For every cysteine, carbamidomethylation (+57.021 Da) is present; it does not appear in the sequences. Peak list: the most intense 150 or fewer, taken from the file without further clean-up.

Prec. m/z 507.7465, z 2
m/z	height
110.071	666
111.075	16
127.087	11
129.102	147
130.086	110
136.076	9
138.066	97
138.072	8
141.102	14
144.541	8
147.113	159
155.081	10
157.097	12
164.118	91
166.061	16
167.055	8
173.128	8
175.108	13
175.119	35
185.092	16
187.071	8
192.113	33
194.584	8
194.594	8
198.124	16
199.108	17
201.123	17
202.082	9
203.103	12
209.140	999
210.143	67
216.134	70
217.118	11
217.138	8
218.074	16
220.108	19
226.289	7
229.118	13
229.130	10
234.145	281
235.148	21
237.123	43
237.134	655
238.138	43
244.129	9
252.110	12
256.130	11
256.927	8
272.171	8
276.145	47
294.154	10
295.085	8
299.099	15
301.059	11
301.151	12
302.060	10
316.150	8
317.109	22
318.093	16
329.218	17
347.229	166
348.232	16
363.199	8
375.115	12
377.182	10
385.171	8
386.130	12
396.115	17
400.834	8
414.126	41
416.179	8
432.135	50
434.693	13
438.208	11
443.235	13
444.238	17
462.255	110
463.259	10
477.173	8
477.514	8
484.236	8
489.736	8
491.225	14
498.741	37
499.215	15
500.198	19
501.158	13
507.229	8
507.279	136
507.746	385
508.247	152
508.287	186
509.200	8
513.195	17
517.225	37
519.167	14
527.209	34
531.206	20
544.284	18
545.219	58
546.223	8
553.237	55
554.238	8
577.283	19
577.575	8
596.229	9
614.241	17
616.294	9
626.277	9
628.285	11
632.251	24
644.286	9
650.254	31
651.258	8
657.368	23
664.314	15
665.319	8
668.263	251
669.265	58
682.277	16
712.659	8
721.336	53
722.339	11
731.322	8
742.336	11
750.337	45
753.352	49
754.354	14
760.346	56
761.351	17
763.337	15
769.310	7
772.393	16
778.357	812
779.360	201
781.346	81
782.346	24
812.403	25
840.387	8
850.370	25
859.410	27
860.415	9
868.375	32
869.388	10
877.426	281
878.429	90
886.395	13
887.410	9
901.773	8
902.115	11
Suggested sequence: HVGGSDDLSK
Match probability: 99%
Runners-up: -
Modifications: none
Elemental formula: C41H67N13O17
Calculated monoisotopic mass: 1013.4778 Da
Precursor error: +0.6 ppm
Explained intensity: 79%
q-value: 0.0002
Measured neutral mass: 1013.478 Da
Order not fixed by the main ion series: none
Ion assignments: [(147.11, "y1"), (234.15, "y2"), (347.23, "y3"), (462.26, "y4"), (577.28, "y5"), (664.31, "y6"), (721.34, "y7"), (778.36, "y8"), (877.43, "y9"), (237.13, "b2"), (294.15, "b3"), (438.21, "b5"), (553.24, "b6"), (668.26, "b7"), (781.35, "b8"), (868.38, "b9"), (434.69, "b9^2"), (129.10, "y1-18"), (130.09, "y1-17"), (216.13, "y2-18"), (217.12, "y2-17"), (329.22, "y3-18"), (760.35, "y8-18"), (859.41, "y9-18"), (276.15, "b3-18"), (650.25, "b7-18"), (763.34, "b8-18"), (850.37, "b9-18"), (209.14, "a2"), (753.35, "a8"), (840.39, "a9"), (498.74, "parent-18^2"), (507.75, "parent^2"), (157.10, "int VG"), (173.13, "int LS-28"), (201.12, "int LS"), (202.08, "int GGS"), (229.12, "int DL"), (301.15, "int VGGS"), (316.15, "int DLS"), (317.11, "int GGSD"), (318.09, "int SDD"), (375.12, "int GSDD"), (110.07, "imm(H)"), (111.08, "imm(H)+i"), (210.14, "a2+i"), (217.14, "y2-18+i"), (235.15, "y2+i"), (238.14, "b2+i"), (348.23, "y3+i"), (463.26, "y4+i"), (508.25, "parent^2+i"), (554.24, "b6+i"), (651.26, "b7-18+i"), (665.32, "y6+i"), (669.27, "b7+i"), (722.34, "y7+i"), (754.35, "a8+i"), (761.35, "y8-18+i"), (779.36, "y8+i"), (782.35, "b8+i"), (860.42, "y9-18+i"), (878.43, "y9+i")]

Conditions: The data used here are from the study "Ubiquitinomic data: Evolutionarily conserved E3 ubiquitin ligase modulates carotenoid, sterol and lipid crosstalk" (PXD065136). The sample comes from Phaffia rhodozyma. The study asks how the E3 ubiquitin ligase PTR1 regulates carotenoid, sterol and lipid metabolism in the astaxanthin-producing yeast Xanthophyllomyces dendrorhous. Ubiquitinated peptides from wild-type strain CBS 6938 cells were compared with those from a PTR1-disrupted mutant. Peptides were generated by digestion with trypsin. Fragmentation: HCD; instrument: Q Exactive HF-X.